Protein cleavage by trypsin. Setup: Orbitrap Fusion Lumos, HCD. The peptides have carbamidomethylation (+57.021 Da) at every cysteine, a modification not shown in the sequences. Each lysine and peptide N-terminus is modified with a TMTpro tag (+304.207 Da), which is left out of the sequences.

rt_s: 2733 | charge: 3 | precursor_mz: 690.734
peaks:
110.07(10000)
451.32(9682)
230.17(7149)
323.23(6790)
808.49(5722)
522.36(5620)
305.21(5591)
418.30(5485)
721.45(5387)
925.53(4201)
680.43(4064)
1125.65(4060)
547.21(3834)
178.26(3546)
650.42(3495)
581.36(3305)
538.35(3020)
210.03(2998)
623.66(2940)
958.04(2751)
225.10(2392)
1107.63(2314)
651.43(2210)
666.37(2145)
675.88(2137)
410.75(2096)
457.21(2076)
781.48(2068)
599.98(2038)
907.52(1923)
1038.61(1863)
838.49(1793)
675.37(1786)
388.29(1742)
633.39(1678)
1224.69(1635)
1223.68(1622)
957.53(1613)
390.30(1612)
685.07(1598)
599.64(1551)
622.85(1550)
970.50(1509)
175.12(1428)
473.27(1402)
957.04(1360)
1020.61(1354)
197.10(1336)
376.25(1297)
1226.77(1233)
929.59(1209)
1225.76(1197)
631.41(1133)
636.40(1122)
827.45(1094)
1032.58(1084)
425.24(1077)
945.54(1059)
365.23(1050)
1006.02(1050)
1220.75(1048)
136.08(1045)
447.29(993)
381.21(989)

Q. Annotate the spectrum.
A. 110.07 = imm H, 136.08 = imm Y, 197.10 = int. SH-CO, 225.10 = int. SH, 305.21 = intact tag, 390.30 = a1, 418.30 = b1, 451.32 = y1, 473.27 = y6 2+, 522.36 = y2, 581.36 = b2, 622.85 = b9-H2O 2+, 633.39 = y3-NH3, 650.42 = y3, 666.37 = b10-H2O 2+, 675.37 = b10 2+, 675.88 = b10 2+ iso1, 680.43 = b3, 721.45 = y4, 781.48 = b4, 808.49 = y5, 838.49 = b5, 907.52 = b6-H2O, 925.53 = b6, 945.54 = y6, 1020.61 = b7-H2O, 1032.58 = y7, 1038.61 = b7, 1107.63 = b8-H2O, 1125.65 = b8

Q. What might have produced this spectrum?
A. IYVTGSLSHSAQAK [secure]